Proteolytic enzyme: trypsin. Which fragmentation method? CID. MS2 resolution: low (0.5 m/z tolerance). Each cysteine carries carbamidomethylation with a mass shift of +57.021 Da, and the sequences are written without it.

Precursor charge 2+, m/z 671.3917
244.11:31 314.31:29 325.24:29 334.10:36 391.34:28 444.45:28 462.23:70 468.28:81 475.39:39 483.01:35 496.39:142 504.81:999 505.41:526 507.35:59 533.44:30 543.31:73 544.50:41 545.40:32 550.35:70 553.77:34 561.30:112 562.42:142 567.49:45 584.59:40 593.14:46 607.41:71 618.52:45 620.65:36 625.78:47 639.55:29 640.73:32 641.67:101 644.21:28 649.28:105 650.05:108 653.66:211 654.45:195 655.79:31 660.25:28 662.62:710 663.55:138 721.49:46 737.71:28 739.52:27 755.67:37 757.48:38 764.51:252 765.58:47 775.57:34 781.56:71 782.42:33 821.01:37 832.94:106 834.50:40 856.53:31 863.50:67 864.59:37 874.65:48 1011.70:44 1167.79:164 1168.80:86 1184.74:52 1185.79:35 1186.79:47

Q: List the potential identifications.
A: FADKVTIVHRR
Probability correct: 99%

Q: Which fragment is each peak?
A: 314.31 y2-NH3 | 334.10 b3 | 391.34 y6²⁺ | 462.23 b4 | 468.28 y3 | 504.81 y8²⁺ | 543.31 b5-H2O | 550.35 y4-NH3 | 561.30 b5 | 562.42 y9²⁺ | 567.49 y4 | 662.62 prec-H2O²⁺ | 757.48 b7-H2O | 764.51 y6-NH3 | 765.58 y6-NH3 M+1 | 775.57 b7 | 781.56 y6 | 782.42 y6 M+1 | 856.53 b8-H2O | 863.50 y7-NH3 | 864.59 y7-NH3 M+1 | 874.65 b8 | 1011.70 b9 | 1167.79 b10 | 1168.80 b10 M+1

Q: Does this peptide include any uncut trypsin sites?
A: 2, namely after K4 and R10.

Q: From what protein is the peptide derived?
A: Thioredoxin reductase (trxB, P66010), residues 166 to 176.